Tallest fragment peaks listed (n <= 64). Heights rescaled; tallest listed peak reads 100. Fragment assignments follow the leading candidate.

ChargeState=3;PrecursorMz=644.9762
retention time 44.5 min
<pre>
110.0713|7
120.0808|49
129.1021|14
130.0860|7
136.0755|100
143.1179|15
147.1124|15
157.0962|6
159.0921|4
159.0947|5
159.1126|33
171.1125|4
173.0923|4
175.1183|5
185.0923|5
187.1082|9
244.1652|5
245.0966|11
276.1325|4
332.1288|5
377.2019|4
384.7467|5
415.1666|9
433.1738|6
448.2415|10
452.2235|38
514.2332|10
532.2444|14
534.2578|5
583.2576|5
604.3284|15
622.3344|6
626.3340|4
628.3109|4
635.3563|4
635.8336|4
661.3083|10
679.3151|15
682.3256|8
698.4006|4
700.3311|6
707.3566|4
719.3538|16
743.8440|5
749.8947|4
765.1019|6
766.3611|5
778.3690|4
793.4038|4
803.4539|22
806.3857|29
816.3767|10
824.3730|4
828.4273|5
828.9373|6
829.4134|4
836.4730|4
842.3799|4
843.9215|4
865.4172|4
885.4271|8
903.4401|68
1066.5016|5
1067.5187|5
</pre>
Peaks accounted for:
175.1183: y1 +R
806.3857: y7
903.4401: y8 +P
452.2235: y8 2+
661.3083: y6-NH3
120.0808: Imm-F
Possible sequences:
1) NGVQSESLNTPQNGNAFR (uncertain, 60%)

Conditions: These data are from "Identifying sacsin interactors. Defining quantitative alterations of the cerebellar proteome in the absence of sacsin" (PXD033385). The study covers Homo sapiens and Mus musculus. The study asks what sacsin, the protein lost in the neurodegenerative ataxia ARSACS, does in neurons. Endogenous sacsin was immunoprecipitated from SH-SY5Y cells differentiated into neurons, with SACS knockout cells as the negative control, to find its interactors. Label-free proteomics compared cerebella of 5-month-old Sacs knockout and wild-type mice (3 each, each injected twice). Sample conditions: strain: C57BL/6; material: cerebellum; genotype: wild type; extract: whole tissue lysate (8 M urea); method: Orbitrap Exploris 480. For digestion, trypsin was used. Fragmented using HCD.